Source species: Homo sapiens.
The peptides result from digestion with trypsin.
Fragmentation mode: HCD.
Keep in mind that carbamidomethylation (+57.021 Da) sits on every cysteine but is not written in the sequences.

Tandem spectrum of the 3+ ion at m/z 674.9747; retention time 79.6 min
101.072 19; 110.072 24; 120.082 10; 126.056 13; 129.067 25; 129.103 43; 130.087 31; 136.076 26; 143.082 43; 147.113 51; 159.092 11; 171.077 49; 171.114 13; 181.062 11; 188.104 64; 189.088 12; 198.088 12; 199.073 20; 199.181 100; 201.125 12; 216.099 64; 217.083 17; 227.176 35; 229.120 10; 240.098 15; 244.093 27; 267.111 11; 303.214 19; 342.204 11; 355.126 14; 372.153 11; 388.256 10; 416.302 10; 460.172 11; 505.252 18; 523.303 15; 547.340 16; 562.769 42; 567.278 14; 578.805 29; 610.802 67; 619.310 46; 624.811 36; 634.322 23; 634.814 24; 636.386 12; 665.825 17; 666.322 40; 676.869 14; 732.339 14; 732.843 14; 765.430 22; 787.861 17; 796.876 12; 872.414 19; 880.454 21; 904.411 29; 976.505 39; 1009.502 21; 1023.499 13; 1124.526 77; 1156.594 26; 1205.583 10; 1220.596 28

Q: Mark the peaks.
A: y1 +K 147.113; y2 +R 303.214; y3 +I 416.302; y4 +M 547.340; y8 976.505; y10 +PM[Oxidation] 1220.596; y10++ 610.802; y12++ +DQ 732.339; y15++ +SEQ 904.411; b2 +NT 216.099; y1-H2O 129.103; y1-NH3 130.087; y10-CH4SO 1156.594; y10-CH4SO++ 578.805; y11-H2O++ 665.825; y11-NH3++ 666.322; y13-NH3++ 787.861; y15-CH4SO++ 872.414; b2-H2O 198.088; b2-NH3 199.073; a2 188.104; internal QDQ 372.153; internal SEQD 460.172; imm. Q 101.072; imm. W 159.092; y12++ M+1 732.843

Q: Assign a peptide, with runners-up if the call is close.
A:
#1 NTSEQDQPM[Oxidation]GGWEMIRK: 0.99

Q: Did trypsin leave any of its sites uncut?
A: Cleavage was missed after R16, for a total of 1.